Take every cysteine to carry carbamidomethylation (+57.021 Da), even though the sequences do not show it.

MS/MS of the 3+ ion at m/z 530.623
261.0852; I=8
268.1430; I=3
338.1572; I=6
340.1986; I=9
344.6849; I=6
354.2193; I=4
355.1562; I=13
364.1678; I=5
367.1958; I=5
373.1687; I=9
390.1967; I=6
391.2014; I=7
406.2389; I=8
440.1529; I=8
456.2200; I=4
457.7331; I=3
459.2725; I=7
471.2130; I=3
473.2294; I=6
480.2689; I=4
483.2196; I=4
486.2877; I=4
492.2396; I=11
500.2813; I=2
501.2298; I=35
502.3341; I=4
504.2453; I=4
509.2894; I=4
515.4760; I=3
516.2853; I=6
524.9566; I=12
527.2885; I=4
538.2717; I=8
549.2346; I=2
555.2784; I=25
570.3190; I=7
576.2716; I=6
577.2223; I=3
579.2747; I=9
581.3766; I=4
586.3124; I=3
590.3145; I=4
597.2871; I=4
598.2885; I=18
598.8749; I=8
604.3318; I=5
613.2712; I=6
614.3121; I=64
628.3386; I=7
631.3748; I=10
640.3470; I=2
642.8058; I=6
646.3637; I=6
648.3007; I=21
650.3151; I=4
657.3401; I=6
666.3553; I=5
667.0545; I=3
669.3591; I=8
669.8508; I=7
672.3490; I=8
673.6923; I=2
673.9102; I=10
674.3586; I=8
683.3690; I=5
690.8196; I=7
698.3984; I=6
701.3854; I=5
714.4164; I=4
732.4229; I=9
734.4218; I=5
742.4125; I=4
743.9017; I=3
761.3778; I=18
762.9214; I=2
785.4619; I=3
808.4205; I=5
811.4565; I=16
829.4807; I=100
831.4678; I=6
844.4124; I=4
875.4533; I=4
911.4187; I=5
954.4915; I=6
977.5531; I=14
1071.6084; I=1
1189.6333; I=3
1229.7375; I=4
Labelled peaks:
m/z 355.1562: b3-H2O
m/z 373.1687: b3
m/z 406.2389: y7-H2O++
m/z 480.2689: y8-NH3++
m/z 483.2196: b4-H2O
m/z 501.2298: b4
m/z 502.3341: y4
m/z 555.2784: PTEQV internal
m/z 597.2871: b5-NH3
m/z 614.3121: b5
m/z 631.3748: y5
m/z 683.3690: PTEQVK internal
m/z 714.4164: y6-H2O
m/z 732.4229: y6
m/z 761.3778: b6
m/z 811.4565: y7-H2O
m/z 829.4807: y7
m/z 1071.6084: y9-H2O
Suggested sequence: DEKQIFPTEQVKK
Probability correct: 0.99
PTMs: none; Matched intensity: 45%; Bonds covered: 7 of 12; Stretches of unproven order: D1-K3, Q10-K13

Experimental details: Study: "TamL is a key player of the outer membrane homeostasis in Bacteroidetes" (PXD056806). The material is from Flavobacterium johnsoniae. Experimental condition: medium: CYE medium. Cleavage enzyme: trypsin. The mass spectrometer was timsTOF Pro.